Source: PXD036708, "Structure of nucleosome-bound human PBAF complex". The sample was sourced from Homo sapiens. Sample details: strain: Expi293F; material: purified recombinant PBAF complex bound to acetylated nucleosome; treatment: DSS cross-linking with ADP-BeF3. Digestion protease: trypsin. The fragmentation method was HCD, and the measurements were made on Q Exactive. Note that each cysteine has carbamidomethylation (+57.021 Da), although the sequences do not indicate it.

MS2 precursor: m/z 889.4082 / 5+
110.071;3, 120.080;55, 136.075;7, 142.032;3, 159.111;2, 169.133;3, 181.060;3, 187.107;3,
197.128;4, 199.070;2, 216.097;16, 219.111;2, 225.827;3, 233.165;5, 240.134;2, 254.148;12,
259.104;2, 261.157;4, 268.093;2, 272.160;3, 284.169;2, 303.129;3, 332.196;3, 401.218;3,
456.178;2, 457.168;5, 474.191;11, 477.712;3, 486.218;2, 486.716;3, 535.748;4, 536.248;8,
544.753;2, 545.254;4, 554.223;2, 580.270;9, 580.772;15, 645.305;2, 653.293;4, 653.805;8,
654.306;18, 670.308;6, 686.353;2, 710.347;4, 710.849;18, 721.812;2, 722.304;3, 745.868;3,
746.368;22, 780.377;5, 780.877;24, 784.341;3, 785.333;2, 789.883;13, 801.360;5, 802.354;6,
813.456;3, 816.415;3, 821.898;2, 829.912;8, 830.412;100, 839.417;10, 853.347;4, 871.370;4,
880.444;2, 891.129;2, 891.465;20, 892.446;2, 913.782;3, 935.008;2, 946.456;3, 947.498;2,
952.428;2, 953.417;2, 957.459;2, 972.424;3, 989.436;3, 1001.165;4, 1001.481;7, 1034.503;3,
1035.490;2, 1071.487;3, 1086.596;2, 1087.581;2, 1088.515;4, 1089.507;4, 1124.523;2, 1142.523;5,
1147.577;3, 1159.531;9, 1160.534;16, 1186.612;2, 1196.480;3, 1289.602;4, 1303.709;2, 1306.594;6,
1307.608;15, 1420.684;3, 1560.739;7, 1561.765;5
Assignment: YQDIDSMVEDFVMMFNNACTYNEPESLIYKDALVLHK (good)
Chemical formula: C197H296N46O63S4; Calculated monoisotopic mass: 4442.0255 Da; Precursor error: -4.7 ppm; Matched intensity: 14%; Cleavages seen: 9 of 36; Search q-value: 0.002; Protein match: Protein polybromo-1 (PBRM1, Q86U86); Species: Homo sapiens; Precursor neutral mass: 4442.005 Da
Interpreted peaks:
| m/z | ion |
|---|---|
| 110.071 | imm. H |
| 120.080 | imm. F |
| 136.075 | imm. Y |
| 284.169 | y2+ |
| 722.304 | b6+ |
| 813.456 | y14++ |
| 853.347 | b7+ |
| 913.782 | y23+++ |
| 935.008 | y16++ |
| 957.459 | y24+++ |
| 1001.165 | y25+++ |
| 1196.480 | b10+ |